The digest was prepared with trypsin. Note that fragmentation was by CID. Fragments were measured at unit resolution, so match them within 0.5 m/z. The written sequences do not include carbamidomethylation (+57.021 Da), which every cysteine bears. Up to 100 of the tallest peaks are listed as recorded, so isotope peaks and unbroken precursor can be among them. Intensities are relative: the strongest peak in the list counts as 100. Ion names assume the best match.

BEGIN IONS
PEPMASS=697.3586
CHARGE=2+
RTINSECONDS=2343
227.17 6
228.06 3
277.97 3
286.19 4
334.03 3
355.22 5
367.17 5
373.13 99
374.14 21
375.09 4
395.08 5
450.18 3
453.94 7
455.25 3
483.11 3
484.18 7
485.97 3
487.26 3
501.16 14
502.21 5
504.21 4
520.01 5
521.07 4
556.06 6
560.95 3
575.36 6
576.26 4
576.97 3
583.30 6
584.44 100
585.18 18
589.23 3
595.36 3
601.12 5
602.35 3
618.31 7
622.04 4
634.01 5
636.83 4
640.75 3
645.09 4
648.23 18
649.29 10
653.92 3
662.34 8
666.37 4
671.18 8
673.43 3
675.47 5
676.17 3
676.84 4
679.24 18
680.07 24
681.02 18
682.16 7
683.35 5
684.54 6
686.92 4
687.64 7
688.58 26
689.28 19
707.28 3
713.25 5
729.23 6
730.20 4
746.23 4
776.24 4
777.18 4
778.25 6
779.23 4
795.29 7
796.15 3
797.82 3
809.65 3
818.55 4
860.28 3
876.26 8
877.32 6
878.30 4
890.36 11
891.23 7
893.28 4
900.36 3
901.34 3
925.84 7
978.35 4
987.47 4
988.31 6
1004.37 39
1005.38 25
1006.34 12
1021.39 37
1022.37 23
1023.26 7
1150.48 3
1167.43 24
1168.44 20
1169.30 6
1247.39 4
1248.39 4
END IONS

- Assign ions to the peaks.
  373.13 (y3), 501.16 (y4), 648.23 (y5), 776.24 (y6), 890.36 (y7), 1004.37 (y8), 1167.43 (y9), 584.44 (y9++), 227.17 (b2), 504.21 (b4), 618.31 (b5), 746.23 (b6), 893.28 (b7), 1021.39 (b8), 484.18 (y4-NH3), 487.26 (b4-NH3), 729.23 (b6-NH3), 876.26 (b7-NH3), 688.58 (parent-H2O++), 689.28 (parent-NH3++), 374.14 (y3 13C), 502.21 (y4 13C), 649.29 (y5 13C), 877.32 (b7-NH3 13C), 891.23 (y7 13C), 1005.38 (y8 13C), 1022.37 (b8 13C), 1168.44 (y9 13C)

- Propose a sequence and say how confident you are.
    LIYNNQFQPEK, probability 0.99

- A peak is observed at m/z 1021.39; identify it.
  You are looking at b8 at m/z 1021.39, which corresponds to the first 8 residues (LIYNNQFQ), charge 1+.

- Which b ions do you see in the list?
  b2, b4, b5, b6, b7 and b8.

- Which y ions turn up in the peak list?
  y3, y4, y5, y6, y7, y8 and y9.